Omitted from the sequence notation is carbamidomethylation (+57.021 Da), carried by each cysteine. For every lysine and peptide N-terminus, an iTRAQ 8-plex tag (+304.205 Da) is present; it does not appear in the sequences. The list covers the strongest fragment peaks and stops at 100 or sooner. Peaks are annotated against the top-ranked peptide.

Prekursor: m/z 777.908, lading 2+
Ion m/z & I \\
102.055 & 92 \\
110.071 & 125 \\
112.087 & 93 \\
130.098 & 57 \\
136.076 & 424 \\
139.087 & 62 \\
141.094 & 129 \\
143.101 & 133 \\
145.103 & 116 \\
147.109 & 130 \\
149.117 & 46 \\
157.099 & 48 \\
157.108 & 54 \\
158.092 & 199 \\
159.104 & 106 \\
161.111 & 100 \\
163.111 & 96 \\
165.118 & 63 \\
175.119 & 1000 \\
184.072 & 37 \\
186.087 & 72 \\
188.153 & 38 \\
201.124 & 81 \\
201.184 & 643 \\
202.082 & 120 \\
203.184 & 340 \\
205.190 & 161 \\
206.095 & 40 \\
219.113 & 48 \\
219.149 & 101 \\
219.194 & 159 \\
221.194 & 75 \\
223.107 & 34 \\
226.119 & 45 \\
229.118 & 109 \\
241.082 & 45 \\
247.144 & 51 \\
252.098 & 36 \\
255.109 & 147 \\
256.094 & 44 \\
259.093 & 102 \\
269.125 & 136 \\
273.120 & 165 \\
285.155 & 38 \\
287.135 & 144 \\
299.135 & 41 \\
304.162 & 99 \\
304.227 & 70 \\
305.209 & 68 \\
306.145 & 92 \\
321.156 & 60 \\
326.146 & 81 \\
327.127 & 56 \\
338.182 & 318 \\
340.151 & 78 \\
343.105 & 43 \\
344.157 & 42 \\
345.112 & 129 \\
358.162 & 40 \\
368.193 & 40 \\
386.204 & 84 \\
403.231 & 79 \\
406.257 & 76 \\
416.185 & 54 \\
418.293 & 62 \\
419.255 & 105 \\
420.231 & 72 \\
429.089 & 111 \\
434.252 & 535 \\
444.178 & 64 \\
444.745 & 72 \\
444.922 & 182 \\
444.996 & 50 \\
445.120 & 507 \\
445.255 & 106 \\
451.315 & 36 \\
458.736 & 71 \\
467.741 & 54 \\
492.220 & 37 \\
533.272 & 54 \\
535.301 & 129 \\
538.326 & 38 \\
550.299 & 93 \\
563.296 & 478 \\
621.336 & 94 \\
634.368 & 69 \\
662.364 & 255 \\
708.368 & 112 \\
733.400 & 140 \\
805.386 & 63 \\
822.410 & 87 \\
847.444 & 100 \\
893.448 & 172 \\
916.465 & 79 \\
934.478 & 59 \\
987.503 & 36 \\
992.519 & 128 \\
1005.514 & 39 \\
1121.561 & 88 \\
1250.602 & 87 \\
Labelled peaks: 175.119 y1 +R; 304.162 y2 +E; 403.231 y3 +V; 550.299 y4 +F; 621.336 y5 +A; 708.368 y6 +S; 822.410 y7 +N; 893.448 y8 +A; 992.519 y9 +V; 1121.561 y10 +Q(+0.98); 434.252 b1 +E; 563.296 b2 +Q(+0.98); 662.364 b3 +V; 733.400 b4 +A; 847.444 b5 +N; 934.478 b6 +S; 1005.514 b7 +A; 157.108 y1-H2O; 158.092 y1-NH3; 287.135 y2-NH3; 386.204 y3-NH3; 533.272 y4-NH3; 805.386 y7-NH3; 916.465 b6-H2O; 987.503 b7-H2O; 406.257 a1; 535.301 a2; 634.368 a3; 255.109 int(ANS-H2O); 273.120 int(ANS); 285.155 int(VAN); 306.145 int(SAF); 344.157 int(ANSA); 102.055 immonium E; 112.087 immonium R-NH3; 305.209 intact tag
Sequence: EQ(+0.98)VANSAFVER
Confidence in the match: near certain
Monoisotopic mass: 1553.7992 Da
Explained intensity: 44%
Bond coverage: 10 of 10
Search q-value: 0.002
Residues the ladder does not order: none

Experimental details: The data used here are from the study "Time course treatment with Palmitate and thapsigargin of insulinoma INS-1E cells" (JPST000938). Species: Rattus rattus. Experimental condition: material: INS-1E insulinoma cells; strain: INS-1E. Proteins were digested with trypsin. Data were collected with HCD fragmentation on LTQ Orbitrap Velos.